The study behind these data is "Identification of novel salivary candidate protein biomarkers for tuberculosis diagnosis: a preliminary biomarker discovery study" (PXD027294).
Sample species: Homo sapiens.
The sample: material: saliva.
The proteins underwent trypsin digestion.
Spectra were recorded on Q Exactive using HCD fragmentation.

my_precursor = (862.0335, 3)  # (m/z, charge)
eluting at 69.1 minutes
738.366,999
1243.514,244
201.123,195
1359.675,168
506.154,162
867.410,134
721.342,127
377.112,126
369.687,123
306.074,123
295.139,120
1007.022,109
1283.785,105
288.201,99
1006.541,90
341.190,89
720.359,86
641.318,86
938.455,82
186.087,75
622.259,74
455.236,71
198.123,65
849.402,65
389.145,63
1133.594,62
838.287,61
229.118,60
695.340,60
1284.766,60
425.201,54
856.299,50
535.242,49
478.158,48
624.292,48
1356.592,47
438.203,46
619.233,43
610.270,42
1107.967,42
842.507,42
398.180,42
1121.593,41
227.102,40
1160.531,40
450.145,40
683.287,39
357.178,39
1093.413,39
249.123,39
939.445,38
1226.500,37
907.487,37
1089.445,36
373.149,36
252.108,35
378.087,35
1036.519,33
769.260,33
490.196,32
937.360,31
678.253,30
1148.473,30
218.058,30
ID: DLC(+57.02)GC(+57.02)YSVSSVLPGC(+47.98)AEPWNHGK
How sure: 90%
PTMs: carbamidomethylation on C3, carbamidomethylation on C5 and trioxidation on C15; Calculated mass: 2583.0828 Da; Intensity explained: 66%; Source protein: Immunoglobulin heavy constant alpha 1 (IGHA1, P01876); Residues: 178-200; Neutral mass: 2583.079 Da; Stretches of unproven order: D1-L2, G4-Y6, V8-V11, P13-G14, H21-K23
Ions assigned:
- a2, 201.123
- int. C(+57.02)G, 218.058
- int. EP, 227.102
- b2, 229.118
- int. NH, 252.108
- int. PGC(+47.98), 306.074
- y3, 341.190
- y6^2, 369.687
- int. PGC(+47.98)A, 377.112
- int. C(+57.02)GC(+57.02), 378.087
- b3, 389.145
- int. PWN, 398.180
- y7-H2O^2, 425.201
- y4-NH3, 438.203
- y4, 455.236
- int. PGC(+47.98)AE, 506.154
- int. PWNH, 535.242
- y11^2, 622.259
- y5-NH3, 624.292
- y5, 641.318
- y6-NH3, 721.342
- y6, 738.366
- b6, 769.260
- b7-H2O, 838.287
- y7-H2O, 849.402
- b7, 856.299
- y7, 867.410
- b8-H2O, 937.360
- y8, 938.455
- y9, 1089.445
- y11-NH3, 1226.500
- y11, 1243.514
- y12, 1356.592